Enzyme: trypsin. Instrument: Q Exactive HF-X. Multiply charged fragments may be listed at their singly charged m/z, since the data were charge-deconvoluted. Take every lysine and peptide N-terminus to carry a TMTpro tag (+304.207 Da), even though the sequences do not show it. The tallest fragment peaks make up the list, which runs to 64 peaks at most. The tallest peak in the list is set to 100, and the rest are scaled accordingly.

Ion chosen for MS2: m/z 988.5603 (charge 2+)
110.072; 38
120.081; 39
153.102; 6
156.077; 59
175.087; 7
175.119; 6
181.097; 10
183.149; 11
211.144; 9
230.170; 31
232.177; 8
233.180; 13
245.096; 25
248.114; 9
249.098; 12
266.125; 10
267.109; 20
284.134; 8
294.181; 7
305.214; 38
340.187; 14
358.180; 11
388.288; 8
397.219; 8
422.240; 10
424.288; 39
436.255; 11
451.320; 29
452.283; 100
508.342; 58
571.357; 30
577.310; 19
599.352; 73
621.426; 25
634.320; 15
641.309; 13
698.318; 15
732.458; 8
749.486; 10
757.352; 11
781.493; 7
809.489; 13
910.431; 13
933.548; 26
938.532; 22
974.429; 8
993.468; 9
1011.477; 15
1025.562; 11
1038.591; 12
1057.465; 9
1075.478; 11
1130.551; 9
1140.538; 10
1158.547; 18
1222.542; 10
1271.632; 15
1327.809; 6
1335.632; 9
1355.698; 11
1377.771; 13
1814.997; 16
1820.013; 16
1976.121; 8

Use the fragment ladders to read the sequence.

The precursor appears at m/z 988.5603 with charge 2+; its neutral mass is 1975.106 Da.

For the y series, read from the C-terminus and start from water plus a proton (19.018):
y1 451.320: +432.302 = K(+304.21)
y2 508.342: +57.022 = G
y3 621.426: +113.084 = L/I
y4 749.486: +128.060 = Q
y6 1038.591: +289.105 = possibly C + W
y? 1377.771: +339.180 = unidentified residues
Delta (MH+ - last y): 598.34 = a mass that would fit F + F, after taking off the terminal +304.21

b-ion series, N-terminus onward, starting at 1.007 (a proton):
b1 452.283: +451.276 = F with the terminal +304.21
b2 599.352: +147.069 = F
b4 809.489: +210.137 = possibly L/I + P
b5 938.532: +129.043 = E
b6 1025.562: +87.030 = S
b? 1355.698: +330.136 = unidentified residues
From the final b ion to the whole peptide (MH+ minus water): 602.40 = unidentified residues

The complement of y 749.486 lies 202.07 from b 1025.562: possibly A + M, or C + V, or D + S

That gives FF[210.137 Da]ES[202.07 Da]QLGK; these steps do not settle the rest. L is written for L/I.

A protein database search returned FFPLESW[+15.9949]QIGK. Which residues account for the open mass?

Gap 210.137 -> PL (210.137)
Gap 202.07 -> W[+15.9949] (202.074)
The whole peptide comes to 1975.106 Da, against 1975.106 measured.

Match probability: 0.90
Fragment assignments:
120.081: imm(F)
183.149: int PL-CO
211.144: int PL
305.214: whole tag
340.187: int PLE
424.288: a1
451.320: y1
452.283: b1
508.342: y2
571.357: a2
599.352: b2
621.426: y3
732.458: y4-NH3
749.486: y4
757.352: int PLESW[+15.9949]Q
781.493: a4
809.489: b4
938.532: b5
1025.562: b6
1038.591: y6
1355.698: b8
1377.771: y9
1976.121: prec